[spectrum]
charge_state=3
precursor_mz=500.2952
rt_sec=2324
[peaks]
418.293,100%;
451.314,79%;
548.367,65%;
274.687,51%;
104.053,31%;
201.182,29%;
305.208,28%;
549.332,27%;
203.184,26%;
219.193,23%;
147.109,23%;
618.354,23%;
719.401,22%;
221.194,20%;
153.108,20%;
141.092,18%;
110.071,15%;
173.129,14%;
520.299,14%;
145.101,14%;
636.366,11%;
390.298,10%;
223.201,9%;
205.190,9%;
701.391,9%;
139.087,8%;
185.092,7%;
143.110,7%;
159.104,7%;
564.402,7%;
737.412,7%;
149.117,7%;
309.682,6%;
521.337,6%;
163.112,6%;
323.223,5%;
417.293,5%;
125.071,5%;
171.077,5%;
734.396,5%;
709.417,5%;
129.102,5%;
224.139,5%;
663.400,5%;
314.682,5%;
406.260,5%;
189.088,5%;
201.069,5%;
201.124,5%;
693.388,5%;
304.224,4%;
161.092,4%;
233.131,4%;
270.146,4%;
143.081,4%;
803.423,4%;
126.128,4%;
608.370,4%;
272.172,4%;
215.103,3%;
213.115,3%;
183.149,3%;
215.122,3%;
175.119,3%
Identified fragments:
451.31: y1 +K(itraq8)
548.37: y2 +P
274.69: y2^2
663.40: y3 +D
418.29: b1 +(itraq8)-L
549.33: b2 +M
636.37: b3 +S
737.41: b4 +T
618.35: b3-H2O
719.40: b4-H2O
390.30: a1
521.34: a2
608.37: a3
709.42: a4
215.10: int VD
104.05: M immonium
305.21: intact tag
Sequences that fit: {"(itraq8)-LMSTVDPK(itraq8)": "high"}
PTMs: an iTRAQ 8-plex tag on the N-terminus and an iTRAQ 8-plex tag on K8 | Chemical formula: C52[13C]14H115N15[15N]2O19S | Backbone bonds with an ion: 7 of 7 | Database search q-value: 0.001 | Source protein: Serine and arginine rich splicing factor 11 (SRSF11, A0A8C2QU84) | Protein positions: 189-196 | Species: Capra hircus | Precursor neutral mass: 1497.864 Da

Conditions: The sample comes from Capra hircus. The study compares ovarian protein abundance between prepubertal and pubertal goats of an indigenous breed to find proteins linked to puberty onset. Left ovaries from three prepubertal and three pubertal goats were labelled with iTRAQ, pooled and analysed together by LC-MS/MS. Sample details: strain: Anhui white goat; material: ovary; itraq mix: prepubertal and pubertal ovaries. enzyme=trypsin. Spectrometer: Q Exactive HF.